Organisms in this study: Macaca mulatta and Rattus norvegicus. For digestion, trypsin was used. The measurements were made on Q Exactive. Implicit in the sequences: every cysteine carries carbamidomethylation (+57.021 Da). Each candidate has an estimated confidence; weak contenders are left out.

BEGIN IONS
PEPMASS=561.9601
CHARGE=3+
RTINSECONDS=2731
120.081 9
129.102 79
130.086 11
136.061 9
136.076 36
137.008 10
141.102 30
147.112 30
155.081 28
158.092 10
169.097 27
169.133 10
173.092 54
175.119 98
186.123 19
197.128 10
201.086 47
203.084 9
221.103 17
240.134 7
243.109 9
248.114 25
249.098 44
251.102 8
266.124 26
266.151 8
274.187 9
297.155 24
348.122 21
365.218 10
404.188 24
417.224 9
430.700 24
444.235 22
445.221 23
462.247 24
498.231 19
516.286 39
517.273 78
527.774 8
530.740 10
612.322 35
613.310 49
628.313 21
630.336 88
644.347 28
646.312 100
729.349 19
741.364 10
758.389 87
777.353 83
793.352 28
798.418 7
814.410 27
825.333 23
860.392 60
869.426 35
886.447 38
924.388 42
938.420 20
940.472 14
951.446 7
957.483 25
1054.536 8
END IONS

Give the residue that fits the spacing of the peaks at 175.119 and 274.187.
A difference of 99.068 is observed; it matches valine (V), residue mass 99.068.

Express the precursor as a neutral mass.
First m/z − 1.00728, then × 3: 1682.858 Da.

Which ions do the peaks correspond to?
PA-CO internal at 141.102, y1-NH3 at 158.092, PA internal at 169.097, PV-CO internal at 169.133, y1 at 175.119, PV internal at 197.128, APA internal at 240.134, QN internal at 243.109, b2-H2O at 248.114, b2-NH3 at 249.098, b2 at 266.124, PAP internal at 266.151, y2 at 274.187, PAQ internal at 297.155, PVPA internal at 365.218, b4-H2O at 444.235, b4-NH3 at 445.221, b4 at 462.247, y4 at 516.286, y9++ at 527.774, b6-H2O at 612.322, b6-NH3 at 613.310, b6 at 630.336, y5 at 644.347, y6-NH3 at 741.364, y6 at 758.389, b8 at 798.418, y7-NH3 at 869.426, y7 at 886.447, y8 at 957.483, y9 at 1054.536

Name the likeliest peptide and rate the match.
QHPVPAPAQNQNQVR, high
Apparently also in the isolation window: AEM(ox)MELNDR (2+, m/z 562.74): b2 at 201.086, b3 at 348.122, y3 at 404.188, y4 at 517.273, y5 at 646.312, y6 at 777.353, y7 at 924.388